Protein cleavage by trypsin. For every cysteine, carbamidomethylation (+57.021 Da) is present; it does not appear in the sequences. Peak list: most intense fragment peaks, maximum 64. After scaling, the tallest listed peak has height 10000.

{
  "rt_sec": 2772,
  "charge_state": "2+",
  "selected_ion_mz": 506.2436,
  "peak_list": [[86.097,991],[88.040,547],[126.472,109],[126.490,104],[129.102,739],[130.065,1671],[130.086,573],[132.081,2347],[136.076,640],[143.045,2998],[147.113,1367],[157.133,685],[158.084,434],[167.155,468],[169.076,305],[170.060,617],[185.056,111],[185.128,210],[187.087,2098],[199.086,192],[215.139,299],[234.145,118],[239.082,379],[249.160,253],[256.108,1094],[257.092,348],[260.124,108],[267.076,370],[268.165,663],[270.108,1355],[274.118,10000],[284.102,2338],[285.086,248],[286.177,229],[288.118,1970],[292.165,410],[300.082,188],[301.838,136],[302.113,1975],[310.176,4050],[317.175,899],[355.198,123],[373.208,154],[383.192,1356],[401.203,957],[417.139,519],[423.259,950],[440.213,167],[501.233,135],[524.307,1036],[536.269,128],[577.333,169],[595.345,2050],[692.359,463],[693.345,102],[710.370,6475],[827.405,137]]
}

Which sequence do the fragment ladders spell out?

In neutral form, the 2+ precursor at m/z 506.2436 has a mass of 1010.473 Da.

y ladder, read from the C-terminal end, beginning with water plus a proton (19.018):
y1 147.113: +128.095 = K
y2 310.176: +163.063 = Y
y3 423.259: +113.083 = L/I
y4 524.307: +101.048 = T
y5 595.345: +71.038 = A
y6 710.370: +115.025 = D
The whole peptide (MH+) lies 301.11 above the last y ion, matching maybe D + W; order not shown

b series, read from the N-terminus, starting from a proton (1.007):
b2 302.113: +301.106 = maybe D + W; order not shown
b3 417.139: +115.026 = D

Combined: [gap 301.106]DATLYK. These steps give only the mass of each gap. I and L are not distinguished.

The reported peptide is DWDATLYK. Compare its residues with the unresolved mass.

DW weighs 301.106, for the gap of 301.106.
Its calculated mass is 1010.471 Da, and the precursor gives 1010.473.

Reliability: near certain, 99%
Peak annotations: y1 +K = 147.113; y2 +Y = 310.176; y3 +L = 423.259; y4 +T = 524.307; y5 +A = 595.345; y6 +D = 710.370; b2 +DW = 302.113; b3 +D = 417.139; y1-H2O = 129.102; y1-NH3 = 130.086; y2-H2O = 292.165; y5-H2O = 577.333; y6-H2O = 692.359; y6-NH3 = 693.345; y7-NH3²⁺ = 440.213; b2-H2O = 284.102; a1 = 88.040; a2 = 274.118; internal TL = 215.139; internal ATL-H2O = 268.165; internal DAT-H2O = 270.108; internal ATL = 286.177; internal DAT = 288.118; internal DATL = 401.203; Imm-L/I = 86.097; Imm-Y = 136.076